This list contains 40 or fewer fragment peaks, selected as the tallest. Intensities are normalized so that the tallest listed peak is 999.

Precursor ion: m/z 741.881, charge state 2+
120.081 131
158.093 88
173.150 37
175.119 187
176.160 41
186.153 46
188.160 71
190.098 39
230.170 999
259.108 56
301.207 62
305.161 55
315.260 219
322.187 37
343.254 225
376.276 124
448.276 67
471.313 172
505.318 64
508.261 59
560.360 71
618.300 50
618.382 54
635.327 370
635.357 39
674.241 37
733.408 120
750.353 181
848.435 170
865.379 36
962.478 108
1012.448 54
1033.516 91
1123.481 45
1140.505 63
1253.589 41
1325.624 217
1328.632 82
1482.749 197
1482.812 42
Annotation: 120.081 -> imm. F, 158.093 -> y1-NH3+, 175.119 -> y1+, 230.170 -> cleaved tag, 305.161 -> y2-NH3+, 315.260 -> a1+, 322.187 -> y2+, 343.254 -> b1+, 471.313 -> b2+, 618.300 -> y5-NH3+, 618.382 -> b3+, 635.327 -> y5+, 733.408 -> b4+, 750.353 -> y6+, 848.435 -> b5+, 865.379 -> y7+, 962.478 -> b6+, 1012.448 -> y8+, 1033.516 -> b7+, 1123.481 -> y9-NH3+, 1140.505 -> y9+, 1482.749 -> parent+
Peptide: [TMT6plex]-IQFDDNAQFR
Est. probability: 0.99
Modifications: a TMT 6/10/11-plex tag on the N-terminus
Elemental formula: C63[13C]4H100N17[15N]O20
Monoisotopic mass: 1481.7466 Da
Bond coverage: 9 of 9
Residues the ladder does not order: none

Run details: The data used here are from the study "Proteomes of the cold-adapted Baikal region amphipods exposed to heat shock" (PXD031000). Sample details: organism: Eulimnogammarus cyaneus; material: whole body; mixed conditions: heat shock (24.6 °C, 24 h), control 6 °C before and after exposition, pooled reference. Protease used: trypsin. The mass spectrometer was Q Exactive. Processing: isotope clusters collapsed and converted to charge 1; other peaks left as measured.